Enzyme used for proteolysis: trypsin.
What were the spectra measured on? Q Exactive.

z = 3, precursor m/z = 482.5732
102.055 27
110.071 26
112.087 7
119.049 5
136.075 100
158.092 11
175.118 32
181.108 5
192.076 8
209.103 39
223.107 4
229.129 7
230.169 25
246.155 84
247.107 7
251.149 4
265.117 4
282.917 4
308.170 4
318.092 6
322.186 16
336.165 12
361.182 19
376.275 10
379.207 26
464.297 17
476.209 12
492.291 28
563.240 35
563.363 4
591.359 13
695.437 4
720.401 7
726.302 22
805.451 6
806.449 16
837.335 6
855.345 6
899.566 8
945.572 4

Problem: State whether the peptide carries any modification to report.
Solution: No modifications to list.

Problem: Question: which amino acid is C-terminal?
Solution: Residue: arginine (R).

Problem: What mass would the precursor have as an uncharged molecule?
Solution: 1444.698 Da, obtained as 3 × (m/z − 1.00728).

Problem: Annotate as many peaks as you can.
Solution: E immonium 102.055; H immonium 110.071; R-NH3 immonium 112.087; Y immonium 136.075; y_1-NH3+ 158.092; y_1+ 175.118; a_2+ 181.108; b_2+ 209.103; y_2-NH3+ 229.129; y_2+ 246.155; int. HL 251.149; int. HLG 308.170; int. SDD 318.092; b_3+ 322.186; y_3+ 361.182; b_4+ 379.207; a_5+ 464.297; y_4+ 476.209; b_5+ 492.291; y_5+ 563.240; a_6+ 563.363; b_6+ 591.359; b_7+ 720.401; y_6+ 726.302; y_7-H2O+ 837.335; y_7+ 855.345

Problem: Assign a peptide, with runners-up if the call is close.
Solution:
1) AHLGIVEYSDDAR - 99%

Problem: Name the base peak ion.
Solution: m/z 136.075 is Y immonium: the immonium ion of tyrosine.

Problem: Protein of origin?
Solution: Uncharacterized protein (NEMVEDRAFT_v1g207976, A7S7G8), residues 605 to 617.